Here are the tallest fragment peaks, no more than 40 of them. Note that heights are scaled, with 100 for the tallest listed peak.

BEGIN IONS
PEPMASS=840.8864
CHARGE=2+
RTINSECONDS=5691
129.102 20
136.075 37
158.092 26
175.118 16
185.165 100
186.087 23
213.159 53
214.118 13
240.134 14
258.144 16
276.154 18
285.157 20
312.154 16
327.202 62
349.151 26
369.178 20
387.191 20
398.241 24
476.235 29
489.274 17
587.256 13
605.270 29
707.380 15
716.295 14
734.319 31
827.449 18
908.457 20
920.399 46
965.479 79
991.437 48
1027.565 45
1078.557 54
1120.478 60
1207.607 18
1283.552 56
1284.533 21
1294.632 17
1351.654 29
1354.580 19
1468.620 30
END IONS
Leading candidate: IVNAYEAWEEAEQ[Deamidated]K (confidence 99%)
Modified residues: deamidation on Q13
Matched peaks: 276.154 y2, 476.235 y4, 734.319 y6, 920.399 y7, 991.437 y8, 1120.478 y9, 1283.552 y10, 1354.580 y11, 1468.620 y12, 213.159 b2, 327.202 b3, 398.241 b4, 129.102 y1-H2O, 258.144 y2-H2O, 387.191 y3-H2O, 185.165 a2, 158.092 int NA-CO, 186.087 int NA, 214.118 int VN, 285.157 int VNA, 349.151 int NAY, 136.075 immonium Y

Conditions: Protein digestion was performed with trypsin. Instrument used: Q Exactive. Fragmentation used: HCD.